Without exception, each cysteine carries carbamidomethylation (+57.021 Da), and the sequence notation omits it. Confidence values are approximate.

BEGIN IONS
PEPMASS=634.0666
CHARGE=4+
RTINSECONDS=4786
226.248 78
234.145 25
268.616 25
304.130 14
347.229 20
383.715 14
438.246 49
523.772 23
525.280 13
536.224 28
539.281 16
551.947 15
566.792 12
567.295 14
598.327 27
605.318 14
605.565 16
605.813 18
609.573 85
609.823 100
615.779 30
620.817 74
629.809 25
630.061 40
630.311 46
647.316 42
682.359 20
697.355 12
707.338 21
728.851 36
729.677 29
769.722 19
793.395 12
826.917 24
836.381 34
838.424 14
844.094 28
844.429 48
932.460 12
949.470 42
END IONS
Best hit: KVS(ph)FKPNPVTDYKLENMDISK - very high, 99%
Modifications: phosphorylation on S3
Elemental formula: C110H178N27O37PS
Calculated mass: 2532.2335 Da
Share of listed intensity explained: 57%
Precursor neutral mass: 2532.237 Da
Order not fixed by the main ion series: K1-K5, P6-N7, P8-V9, T10-D11, N16-D18, S20-K21
Assignments:
| m/z | ion |
|---|---|
| 234.145 | y2 |
| 347.229 | y3 |
| 539.281 | b9(2+) |
| 598.327 | b11-H3PO4(2+) |
| 609.573 | parent-H3PO4(4+) |
| 609.823 | parent-H3PO4(4+) 13C |
| 620.817 | y10(2+) |
| 629.809 | parent-NH3(4+) |
| 630.061 | parent-NH3(4+) 13C |
| 630.311 | parent-NH3(4+) 13C2 |
| 647.316 | b11(2+) |
| 707.338 | y6 |
| 728.851 | b12(2+) |
| 729.677 | b18(3+) |
| 826.917 | y14(2+) |
| 836.381 | y7 |
| 932.460 | y16(2+) |
| 949.470 | y8 |

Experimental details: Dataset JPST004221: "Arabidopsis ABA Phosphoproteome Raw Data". Biological source: Arabidopsis thaliana. Recorded for this sample: strain: Col-0; genotype: wild type; material: shoot; treatment: abscisic acid (ABA); dose: 50 µM; time: 90 min; extract: phosphopeptide enrichment (HAMMOC). Proteolytic enzyme: trypsin. For these measurements the instrument was Q Exactive and fragmentation was done by HCD.